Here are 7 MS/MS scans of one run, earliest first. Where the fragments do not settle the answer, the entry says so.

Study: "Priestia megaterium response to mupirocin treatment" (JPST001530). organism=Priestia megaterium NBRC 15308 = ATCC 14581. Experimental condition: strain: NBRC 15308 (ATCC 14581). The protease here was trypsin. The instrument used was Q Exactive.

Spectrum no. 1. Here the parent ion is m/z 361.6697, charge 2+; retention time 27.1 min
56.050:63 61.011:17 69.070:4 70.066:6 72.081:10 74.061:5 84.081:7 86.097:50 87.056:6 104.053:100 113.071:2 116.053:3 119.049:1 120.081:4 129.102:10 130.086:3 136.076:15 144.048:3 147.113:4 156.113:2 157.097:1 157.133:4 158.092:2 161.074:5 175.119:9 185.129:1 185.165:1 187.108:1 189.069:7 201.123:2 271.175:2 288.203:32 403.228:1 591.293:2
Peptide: MAMGNAK (confidence 35%)
Precursor neutral mass: 721.325 Da
Matched peaks: 147.113 -> y1, 591.293 -> y6, 129.102 -> y1-H2O, 130.086 -> y1-NH3, 201.123 -> y2-NH3, 84.081 -> imm. K-NH3, 87.056 -> imm. N, 104.053 -> imm. M

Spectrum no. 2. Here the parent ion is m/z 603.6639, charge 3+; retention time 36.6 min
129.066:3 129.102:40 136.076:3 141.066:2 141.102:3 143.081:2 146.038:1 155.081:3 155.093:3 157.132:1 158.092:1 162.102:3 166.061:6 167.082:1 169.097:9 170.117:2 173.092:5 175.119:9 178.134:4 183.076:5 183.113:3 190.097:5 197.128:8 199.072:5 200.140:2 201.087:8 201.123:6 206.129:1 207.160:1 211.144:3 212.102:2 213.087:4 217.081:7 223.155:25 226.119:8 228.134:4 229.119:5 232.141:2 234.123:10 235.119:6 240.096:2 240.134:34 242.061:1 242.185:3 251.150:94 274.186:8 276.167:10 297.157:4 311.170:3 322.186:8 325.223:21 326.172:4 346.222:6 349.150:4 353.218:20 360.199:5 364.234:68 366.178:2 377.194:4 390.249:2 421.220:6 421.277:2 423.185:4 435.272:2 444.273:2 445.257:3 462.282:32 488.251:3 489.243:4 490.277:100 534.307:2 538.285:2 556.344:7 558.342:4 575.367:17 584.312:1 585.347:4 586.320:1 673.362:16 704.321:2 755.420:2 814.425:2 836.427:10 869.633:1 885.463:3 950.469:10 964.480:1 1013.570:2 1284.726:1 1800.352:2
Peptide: EAVPQASLKAEEPVNVK (confidence 85%)
Molecular formula: C79H133N21O27; Organism: Priestia megaterium; Precursor neutral mass: 1807.970 Da; Order not fixed by the main ion series: E1-A2, P4-Q5, A6-L8, P13-K17
Matched peaks: 556.344 -> y5, 814.425 -> y7, 885.463 -> y8, 1013.570 -> y9, 1284.726 -> y12, 755.420 -> y14 2+, 201.087 -> b2, 129.102 -> y1-H2O, 183.076 -> b2-H2O, 173.092 -> a2

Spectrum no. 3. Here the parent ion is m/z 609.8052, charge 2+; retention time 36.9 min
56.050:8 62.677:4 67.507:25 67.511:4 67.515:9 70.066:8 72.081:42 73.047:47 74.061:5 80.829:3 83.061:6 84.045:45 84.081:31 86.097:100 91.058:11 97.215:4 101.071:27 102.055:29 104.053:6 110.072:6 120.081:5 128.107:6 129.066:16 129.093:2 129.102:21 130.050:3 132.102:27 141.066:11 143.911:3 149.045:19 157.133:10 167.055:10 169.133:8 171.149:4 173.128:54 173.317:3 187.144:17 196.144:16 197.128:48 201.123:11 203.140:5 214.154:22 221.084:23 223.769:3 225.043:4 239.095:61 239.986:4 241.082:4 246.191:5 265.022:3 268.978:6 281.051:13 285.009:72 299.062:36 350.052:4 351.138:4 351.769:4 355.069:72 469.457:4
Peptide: unidentified
Precursor neutral mass: 1217.596 Da

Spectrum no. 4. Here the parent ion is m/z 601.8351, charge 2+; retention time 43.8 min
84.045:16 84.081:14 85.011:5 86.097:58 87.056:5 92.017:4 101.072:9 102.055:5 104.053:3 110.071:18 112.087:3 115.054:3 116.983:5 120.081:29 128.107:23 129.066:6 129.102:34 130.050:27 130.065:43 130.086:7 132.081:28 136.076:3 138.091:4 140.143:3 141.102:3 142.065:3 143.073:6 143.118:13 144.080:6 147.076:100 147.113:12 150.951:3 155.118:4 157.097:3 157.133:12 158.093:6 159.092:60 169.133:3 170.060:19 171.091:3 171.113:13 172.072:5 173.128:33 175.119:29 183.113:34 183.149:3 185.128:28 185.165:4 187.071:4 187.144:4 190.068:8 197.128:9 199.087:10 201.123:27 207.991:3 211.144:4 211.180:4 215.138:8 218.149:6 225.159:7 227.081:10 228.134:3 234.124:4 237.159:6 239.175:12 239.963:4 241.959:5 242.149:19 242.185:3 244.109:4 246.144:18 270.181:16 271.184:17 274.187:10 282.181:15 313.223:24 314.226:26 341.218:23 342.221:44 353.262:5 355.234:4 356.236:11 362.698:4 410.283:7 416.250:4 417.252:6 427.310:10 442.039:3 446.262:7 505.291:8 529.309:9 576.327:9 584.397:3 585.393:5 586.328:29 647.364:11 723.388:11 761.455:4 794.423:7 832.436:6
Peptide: VTVAGETVGEIK (confidence 50%)
Precursor neutral mass: 1201.656 Da
Matched peaks: 147.113 -> y1, 446.262 -> y4, 832.436 -> y8, 201.123 -> b2, 129.102 -> y1-H2O, 130.086 -> y1-NH3, 242.185 -> y2-H2O, 183.113 -> b2-H2O, 282.181 -> b3-H2O, 173.128 -> a2, 84.045 -> imm. E-H2O, 84.081 -> imm. K-NH3, 86.097 -> imm. L/I, 102.055 -> imm. E

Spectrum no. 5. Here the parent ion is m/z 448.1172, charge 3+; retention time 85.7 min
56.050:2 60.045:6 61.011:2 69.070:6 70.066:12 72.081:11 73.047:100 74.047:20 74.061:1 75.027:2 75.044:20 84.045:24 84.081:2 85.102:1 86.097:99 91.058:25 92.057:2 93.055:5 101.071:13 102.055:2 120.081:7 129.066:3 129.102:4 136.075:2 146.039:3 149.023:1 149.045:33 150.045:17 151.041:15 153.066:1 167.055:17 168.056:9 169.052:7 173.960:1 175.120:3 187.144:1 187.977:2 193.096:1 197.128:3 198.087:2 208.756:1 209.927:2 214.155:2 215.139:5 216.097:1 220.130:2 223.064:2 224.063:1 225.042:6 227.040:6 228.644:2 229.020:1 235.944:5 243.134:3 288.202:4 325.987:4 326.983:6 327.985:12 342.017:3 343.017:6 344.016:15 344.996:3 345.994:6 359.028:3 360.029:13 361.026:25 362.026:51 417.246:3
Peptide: not identified
Precursor neutral mass: 1341.330 Da

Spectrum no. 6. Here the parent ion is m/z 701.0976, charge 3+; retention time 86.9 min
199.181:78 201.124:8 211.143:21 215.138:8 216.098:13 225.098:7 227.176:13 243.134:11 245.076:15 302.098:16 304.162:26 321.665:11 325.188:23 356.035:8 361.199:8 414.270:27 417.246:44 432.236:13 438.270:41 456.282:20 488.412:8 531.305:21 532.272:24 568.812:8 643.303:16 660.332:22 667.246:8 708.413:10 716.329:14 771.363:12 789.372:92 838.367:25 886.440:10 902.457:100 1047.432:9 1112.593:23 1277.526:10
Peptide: no confident match
Precursor neutral mass: 2100.271 Da

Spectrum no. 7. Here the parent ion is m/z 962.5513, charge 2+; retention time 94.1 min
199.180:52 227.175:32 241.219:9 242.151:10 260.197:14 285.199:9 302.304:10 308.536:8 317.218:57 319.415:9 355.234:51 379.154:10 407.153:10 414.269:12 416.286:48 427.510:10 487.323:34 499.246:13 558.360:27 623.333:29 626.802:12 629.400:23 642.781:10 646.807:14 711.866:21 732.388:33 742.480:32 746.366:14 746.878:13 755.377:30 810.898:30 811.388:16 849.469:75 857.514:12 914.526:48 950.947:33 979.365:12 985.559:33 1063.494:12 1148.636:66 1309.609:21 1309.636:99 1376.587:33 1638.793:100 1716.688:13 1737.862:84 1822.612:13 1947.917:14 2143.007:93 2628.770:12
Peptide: none found
Precursor neutral mass: 1923.088 Da